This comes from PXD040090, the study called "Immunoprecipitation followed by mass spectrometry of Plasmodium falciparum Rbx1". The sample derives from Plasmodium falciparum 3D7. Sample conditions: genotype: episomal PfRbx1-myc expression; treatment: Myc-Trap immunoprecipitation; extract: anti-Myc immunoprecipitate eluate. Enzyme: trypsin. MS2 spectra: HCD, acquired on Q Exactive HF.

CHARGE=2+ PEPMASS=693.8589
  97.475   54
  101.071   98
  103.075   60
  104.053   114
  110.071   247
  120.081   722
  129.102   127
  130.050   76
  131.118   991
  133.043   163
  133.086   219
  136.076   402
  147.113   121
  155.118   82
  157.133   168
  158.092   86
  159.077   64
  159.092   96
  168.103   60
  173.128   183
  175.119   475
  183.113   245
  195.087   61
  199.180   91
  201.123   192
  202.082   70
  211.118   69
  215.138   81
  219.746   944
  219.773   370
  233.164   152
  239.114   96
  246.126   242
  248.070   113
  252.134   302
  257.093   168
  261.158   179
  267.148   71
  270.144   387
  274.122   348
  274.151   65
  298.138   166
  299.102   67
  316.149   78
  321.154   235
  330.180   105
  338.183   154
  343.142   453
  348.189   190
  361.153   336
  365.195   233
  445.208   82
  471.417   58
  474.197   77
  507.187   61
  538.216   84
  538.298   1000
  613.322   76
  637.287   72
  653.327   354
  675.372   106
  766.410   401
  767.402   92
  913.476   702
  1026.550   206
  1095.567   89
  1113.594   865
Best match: LC[Carbamidomethyl]SLFIDSLYR 99%
Molecular formula: C63H99N15O18S; Mass error: +1.4 ppm; Cleavages seen: 8 of 10; Protein: carbamoyl-phosphate synthase (ammonia) (PF3D7_1308200, Q8IEN3); Position in protein: 2341-2351; Species: Plasmodium falciparum; Measured neutral mass: 1385.703 Da; Residues whose order the peaks leave open: L1-C2, S8-L9
Peaks accounted for: 120.081: Imm-F, 133.043: Imm-C(cam), 136.076: Imm-Y, 158.092: y1-NH3, 173.128: int SL-CO, 175.119: y1, 183.113: int SL-H2O, 201.123: int SL, 233.164: int LF-CO, 246.126: a2, 248.070: int C[Carbamidomethyl]S, 261.158: int LF, 274.122: b2, 298.138: int IDS-H2O, 316.149: int IDS, 321.154: y2-NH3, 330.180: int SLF-H2O, 338.183: y2, 343.142: b3-H2O, 348.189: int SLF, 361.153: b3, 538.298: y4, 653.327: y5, 766.410: y6, 913.476: y7, 1113.594: y9